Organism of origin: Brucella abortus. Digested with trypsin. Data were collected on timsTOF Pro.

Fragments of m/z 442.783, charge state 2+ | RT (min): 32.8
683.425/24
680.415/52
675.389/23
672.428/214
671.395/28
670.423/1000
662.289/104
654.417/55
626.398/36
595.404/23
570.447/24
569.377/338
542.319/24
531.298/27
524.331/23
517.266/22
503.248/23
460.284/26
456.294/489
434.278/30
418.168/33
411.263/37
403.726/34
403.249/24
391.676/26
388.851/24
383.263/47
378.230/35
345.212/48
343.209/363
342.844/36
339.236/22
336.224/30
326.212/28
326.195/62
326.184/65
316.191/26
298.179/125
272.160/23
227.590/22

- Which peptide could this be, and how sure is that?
  TLTLIPAR, secure

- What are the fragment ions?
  [(298.18, "b3-H2O"), (316.19, "b3"), (326.18, "y3-NH3"), (343.21, "y3"), (411.26, "b4-H2O"), (456.29, "y4"), (569.38, "y5"), (670.42, "y6")]

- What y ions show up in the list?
  y3, y4, y5 and y6.

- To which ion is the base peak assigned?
  m/z 670.423 represents y6, namely the last 6 residues (TLIPAR), charge 1+.

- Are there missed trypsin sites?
  The peptide contains none.